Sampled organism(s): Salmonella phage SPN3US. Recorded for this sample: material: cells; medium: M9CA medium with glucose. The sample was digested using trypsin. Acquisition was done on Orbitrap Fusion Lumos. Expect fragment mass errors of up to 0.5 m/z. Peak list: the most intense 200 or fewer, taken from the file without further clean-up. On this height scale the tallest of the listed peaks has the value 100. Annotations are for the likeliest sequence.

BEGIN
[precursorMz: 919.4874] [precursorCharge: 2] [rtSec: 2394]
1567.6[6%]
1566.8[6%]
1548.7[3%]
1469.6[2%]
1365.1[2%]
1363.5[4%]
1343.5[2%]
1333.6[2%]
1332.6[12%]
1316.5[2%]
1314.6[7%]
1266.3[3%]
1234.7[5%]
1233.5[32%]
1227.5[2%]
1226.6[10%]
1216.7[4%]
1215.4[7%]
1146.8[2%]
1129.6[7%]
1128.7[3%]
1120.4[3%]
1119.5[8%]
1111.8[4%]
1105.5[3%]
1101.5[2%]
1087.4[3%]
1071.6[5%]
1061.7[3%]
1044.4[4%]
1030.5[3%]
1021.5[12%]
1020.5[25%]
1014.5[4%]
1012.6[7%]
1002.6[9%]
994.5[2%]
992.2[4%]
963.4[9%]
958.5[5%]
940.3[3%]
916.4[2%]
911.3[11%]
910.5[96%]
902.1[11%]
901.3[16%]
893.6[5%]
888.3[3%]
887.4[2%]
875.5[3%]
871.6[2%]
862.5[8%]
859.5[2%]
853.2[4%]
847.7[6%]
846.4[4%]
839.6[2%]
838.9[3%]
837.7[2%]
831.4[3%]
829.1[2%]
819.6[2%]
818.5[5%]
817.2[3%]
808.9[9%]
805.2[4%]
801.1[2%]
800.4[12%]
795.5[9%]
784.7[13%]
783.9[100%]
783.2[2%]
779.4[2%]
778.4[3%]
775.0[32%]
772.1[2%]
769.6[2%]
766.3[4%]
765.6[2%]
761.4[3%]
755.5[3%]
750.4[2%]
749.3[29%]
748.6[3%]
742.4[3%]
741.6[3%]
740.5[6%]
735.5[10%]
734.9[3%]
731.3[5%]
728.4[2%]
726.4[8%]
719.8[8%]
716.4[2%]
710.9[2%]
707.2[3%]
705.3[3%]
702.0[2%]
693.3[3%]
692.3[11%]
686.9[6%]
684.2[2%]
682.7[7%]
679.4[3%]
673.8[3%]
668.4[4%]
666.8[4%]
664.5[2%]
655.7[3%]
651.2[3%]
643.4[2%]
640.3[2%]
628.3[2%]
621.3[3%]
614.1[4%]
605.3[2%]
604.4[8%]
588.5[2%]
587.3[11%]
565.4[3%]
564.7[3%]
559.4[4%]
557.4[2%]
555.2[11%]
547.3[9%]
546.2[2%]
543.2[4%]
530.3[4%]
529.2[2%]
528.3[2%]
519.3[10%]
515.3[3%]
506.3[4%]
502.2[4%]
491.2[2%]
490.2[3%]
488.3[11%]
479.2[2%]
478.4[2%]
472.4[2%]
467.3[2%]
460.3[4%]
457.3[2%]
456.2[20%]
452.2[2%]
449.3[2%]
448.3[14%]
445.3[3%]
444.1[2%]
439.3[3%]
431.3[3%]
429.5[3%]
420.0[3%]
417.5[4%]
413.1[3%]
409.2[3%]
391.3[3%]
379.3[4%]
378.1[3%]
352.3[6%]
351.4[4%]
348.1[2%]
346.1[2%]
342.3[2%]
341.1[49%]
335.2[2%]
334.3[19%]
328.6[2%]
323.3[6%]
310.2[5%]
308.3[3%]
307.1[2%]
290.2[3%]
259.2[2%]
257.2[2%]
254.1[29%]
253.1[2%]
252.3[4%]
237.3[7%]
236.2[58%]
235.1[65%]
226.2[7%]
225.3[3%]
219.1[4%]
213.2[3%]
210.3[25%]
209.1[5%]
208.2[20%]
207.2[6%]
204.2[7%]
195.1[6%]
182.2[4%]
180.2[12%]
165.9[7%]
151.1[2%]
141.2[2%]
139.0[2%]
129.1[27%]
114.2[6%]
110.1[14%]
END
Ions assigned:
204.2 → y2
341.1 → y3
456.2 → y4
555.2 → y5
692.3 → y6
749.3 → y7
963.4 → y9
1020.5 → y10
1119.5 → y11
1233.5 → y12
1332.6 → y13
735.5 → y14++
1566.8 → y15
783.9 → y15++
506.3 → b4
875.5 → b8
129.1 → y1-H2O
731.3 → y7-H2O
1101.5 → y11-H2O
726.4 → y14-H2O++
1548.7 → y15-H2O
775.0 → y15-H2O++
254.1 → b2-H2O
488.3 → b4-H2O
587.3 → b5-H2O
800.4 → b7-H2O
958.5 → b9-H2O
1071.6 → b10-H2O
1129.6 → b11-NH3
910.5 → parent-H2O++
110.1 → imm. H
457.3 → y4 M+1
588.5 → b5-H2O M+1
693.3 → y6 M+1
750.4 → y7 M+1
1021.5 → y10 M+1
1120.4 → y11 M+1
1333.6 → y13 M+1
1567.6 → y15 M+1
First choice: (ac)-TKPHVNVGTIGHVDHGK (leaning)
Observed mass: 1836.960 Da